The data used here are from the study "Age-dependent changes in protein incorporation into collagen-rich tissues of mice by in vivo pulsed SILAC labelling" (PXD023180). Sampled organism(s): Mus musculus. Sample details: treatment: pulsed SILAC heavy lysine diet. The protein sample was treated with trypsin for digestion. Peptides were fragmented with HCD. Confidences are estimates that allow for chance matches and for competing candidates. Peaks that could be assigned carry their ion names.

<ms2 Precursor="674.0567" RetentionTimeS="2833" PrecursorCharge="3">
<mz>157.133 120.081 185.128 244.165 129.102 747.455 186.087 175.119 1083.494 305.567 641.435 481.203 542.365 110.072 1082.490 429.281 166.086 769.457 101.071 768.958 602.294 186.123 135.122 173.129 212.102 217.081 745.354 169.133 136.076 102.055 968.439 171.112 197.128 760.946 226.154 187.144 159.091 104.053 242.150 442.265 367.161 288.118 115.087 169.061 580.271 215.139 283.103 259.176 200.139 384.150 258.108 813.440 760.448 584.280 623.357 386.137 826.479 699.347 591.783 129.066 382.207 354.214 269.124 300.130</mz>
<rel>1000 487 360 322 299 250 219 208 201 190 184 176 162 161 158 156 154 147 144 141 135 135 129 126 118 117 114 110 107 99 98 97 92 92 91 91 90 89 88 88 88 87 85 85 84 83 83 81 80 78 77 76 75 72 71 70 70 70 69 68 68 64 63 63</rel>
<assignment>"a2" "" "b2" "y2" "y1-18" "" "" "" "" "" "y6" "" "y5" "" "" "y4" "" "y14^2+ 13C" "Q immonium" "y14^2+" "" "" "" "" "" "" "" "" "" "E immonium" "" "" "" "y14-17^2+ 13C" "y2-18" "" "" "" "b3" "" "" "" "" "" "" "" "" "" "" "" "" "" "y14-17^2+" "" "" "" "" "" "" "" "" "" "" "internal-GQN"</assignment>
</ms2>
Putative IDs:
#1 ALGQNPTQAEVLR[Deamidated]VLGKPK - speculative, 35%
#2 other - fair, 65%